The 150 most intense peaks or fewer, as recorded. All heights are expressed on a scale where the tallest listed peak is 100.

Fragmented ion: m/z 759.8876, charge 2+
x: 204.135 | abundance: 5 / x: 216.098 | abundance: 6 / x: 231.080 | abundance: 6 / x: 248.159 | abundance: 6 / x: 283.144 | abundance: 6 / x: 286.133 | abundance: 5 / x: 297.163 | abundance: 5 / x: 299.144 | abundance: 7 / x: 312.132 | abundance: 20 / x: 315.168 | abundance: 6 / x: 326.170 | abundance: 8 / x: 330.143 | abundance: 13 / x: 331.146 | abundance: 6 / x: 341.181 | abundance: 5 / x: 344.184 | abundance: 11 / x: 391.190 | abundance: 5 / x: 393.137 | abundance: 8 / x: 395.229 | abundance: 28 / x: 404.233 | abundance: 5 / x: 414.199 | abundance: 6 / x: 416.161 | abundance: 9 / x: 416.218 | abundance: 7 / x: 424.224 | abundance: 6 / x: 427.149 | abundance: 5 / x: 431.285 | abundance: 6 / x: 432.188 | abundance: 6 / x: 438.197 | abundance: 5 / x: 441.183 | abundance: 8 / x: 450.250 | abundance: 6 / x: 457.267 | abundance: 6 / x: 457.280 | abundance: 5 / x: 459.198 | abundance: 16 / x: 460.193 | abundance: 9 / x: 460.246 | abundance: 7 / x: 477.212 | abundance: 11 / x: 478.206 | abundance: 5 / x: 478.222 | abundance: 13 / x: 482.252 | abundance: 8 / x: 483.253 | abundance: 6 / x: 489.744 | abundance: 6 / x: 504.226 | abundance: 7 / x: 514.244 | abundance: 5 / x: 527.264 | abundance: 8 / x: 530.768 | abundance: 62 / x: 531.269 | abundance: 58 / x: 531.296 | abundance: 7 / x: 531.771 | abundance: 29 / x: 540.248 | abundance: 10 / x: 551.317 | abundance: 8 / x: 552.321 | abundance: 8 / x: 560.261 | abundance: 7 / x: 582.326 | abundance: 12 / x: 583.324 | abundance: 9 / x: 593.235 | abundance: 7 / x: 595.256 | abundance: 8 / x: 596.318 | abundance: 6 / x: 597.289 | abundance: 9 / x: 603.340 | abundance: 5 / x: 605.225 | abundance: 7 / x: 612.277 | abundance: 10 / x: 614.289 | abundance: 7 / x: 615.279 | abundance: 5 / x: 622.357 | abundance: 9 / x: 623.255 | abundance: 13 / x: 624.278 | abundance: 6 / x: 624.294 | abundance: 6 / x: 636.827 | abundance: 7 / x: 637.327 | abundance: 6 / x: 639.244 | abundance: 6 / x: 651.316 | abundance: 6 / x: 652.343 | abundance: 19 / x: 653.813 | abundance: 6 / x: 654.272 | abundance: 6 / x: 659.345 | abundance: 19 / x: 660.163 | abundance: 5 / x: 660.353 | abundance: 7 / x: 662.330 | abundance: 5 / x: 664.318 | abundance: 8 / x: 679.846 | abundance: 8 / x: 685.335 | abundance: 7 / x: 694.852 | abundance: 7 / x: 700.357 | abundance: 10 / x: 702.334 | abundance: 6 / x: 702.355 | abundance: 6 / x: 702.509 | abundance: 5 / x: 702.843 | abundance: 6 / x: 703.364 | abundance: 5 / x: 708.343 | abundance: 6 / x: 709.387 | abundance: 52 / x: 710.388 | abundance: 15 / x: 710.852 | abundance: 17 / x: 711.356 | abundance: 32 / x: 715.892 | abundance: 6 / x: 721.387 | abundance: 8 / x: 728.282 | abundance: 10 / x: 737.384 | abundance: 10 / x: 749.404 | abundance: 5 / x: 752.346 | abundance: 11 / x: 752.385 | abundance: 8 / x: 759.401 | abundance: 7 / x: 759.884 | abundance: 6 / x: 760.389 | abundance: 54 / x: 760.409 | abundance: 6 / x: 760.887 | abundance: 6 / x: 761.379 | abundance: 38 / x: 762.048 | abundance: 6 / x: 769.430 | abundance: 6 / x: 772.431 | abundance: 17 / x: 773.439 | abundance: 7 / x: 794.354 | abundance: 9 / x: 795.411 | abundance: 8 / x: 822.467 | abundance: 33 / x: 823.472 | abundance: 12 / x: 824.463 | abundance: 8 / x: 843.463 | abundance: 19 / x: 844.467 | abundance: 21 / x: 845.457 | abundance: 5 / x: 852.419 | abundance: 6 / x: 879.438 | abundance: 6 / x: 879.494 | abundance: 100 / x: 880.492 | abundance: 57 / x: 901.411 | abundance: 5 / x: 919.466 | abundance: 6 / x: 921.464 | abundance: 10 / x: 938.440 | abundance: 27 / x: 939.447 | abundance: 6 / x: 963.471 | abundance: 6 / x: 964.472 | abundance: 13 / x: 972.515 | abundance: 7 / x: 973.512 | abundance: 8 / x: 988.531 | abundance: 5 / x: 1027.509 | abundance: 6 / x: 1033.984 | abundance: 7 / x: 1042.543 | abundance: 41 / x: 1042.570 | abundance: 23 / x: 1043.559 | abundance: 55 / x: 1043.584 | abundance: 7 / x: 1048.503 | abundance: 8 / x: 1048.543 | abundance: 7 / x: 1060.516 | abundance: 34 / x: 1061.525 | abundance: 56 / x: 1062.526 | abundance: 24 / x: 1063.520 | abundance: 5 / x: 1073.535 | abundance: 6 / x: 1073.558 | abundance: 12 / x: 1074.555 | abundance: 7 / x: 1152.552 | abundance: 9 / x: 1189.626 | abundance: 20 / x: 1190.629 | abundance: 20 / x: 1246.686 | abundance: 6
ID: NNTFYGLSAGVFTK
How sure: confident, 99%
Chemical formula: C70H103N17O21
Calculated mass: 1517.7514 Da
Intensity explained: 26%
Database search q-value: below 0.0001
Protein match: Aldehyde dehydrogenase 1A1 (ALDH1A1, P00352)
Species: Homo sapiens
Observed mass: 1517.761 Da
Cleavage: one end was not made by the enzyme
Order not fixed by the main ion series: N1-T3, G10-V11, T13-K14
Matched peaks: [(216.10, "int(SAG)"), (248.16, "y2"), (312.13, "b3-H2O"), (315.17, "int(SAGV)"), (330.14, "b3"), (331.15, "b3 M+1"), (395.23, "y3"), (459.20, "b4-H2O"), (477.21, "b4"), (551.32, "y5"), (622.36, "y6"), (623.26, "b5-NH3"), (636.83, "y12-H2O^2"), (637.33, "y12-H2O^2 M+1"), (709.39, "y7"), (710.39, "y7 M+1"), (759.88, "p^2"), (822.47, "y8"), (823.47, "y8 M+1"), (879.49, "y9"), (880.49, "y9 M+1"), (1042.57, "y10"), (1189.63, "y11"), (1190.63, "y11 M+1")]

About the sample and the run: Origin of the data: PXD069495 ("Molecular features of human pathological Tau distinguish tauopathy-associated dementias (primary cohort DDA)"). Sample from Homo sapiens. The sample: material: cerebral cortex; clinical group: Alzheimer disease; extract: sarkosyl-insoluble fraction. The peptides result from digestion with trypsin. Acquisition was done on timsTOF Pro.